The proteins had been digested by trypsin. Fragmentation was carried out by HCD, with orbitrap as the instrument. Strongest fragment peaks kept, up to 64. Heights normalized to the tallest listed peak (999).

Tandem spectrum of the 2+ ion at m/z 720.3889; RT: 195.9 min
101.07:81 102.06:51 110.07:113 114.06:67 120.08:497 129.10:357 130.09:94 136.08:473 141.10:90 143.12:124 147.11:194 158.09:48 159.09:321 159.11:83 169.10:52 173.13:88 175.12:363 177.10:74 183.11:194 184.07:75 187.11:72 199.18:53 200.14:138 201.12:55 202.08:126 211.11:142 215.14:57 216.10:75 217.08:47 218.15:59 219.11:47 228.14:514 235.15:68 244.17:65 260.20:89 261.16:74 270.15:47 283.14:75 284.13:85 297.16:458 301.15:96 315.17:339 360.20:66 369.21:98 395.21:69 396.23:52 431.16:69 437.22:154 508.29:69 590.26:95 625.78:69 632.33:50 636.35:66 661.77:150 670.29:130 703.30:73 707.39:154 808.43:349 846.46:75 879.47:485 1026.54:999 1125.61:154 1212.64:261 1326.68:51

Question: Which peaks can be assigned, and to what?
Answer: 175.12: y1 +R, 395.21: y3 +GY, 508.29: y4 +L, 636.35: y5 +Q, 707.39: y6 +A, 808.43: y7 +T, 879.47: y8 +A, 1026.54: y9 +F, 1125.61: y10 +V, 1212.64: y11 +S, 1326.68: y12 +N, 228.14: b2 +LN, 315.17: b3 +S, 158.09: y1-NH3, 211.11: b2-NH3, 297.16: b3-H2O, 396.23: b4-H2O, 200.14: a2, 159.11: int. SV-CO, 169.10: int. SV-H2O, 184.07: int. NS-H2O, 187.11: int. SV, 202.08: int. NS, 219.11: int. FA, 283.14: int. NSV-H2O, 301.15: int. NSV, 101.07: Q immonium, 120.08: F immonium, 136.08: Y immonium

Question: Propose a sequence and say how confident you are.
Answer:
* LNSVFATAQLGYR (0.99)

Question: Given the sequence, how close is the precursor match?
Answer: Taking 720.3857 as the calculated m/z, the error equals +4.4 ppm.

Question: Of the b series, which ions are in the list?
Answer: b2 and b3.

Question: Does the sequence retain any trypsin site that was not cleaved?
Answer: No, none.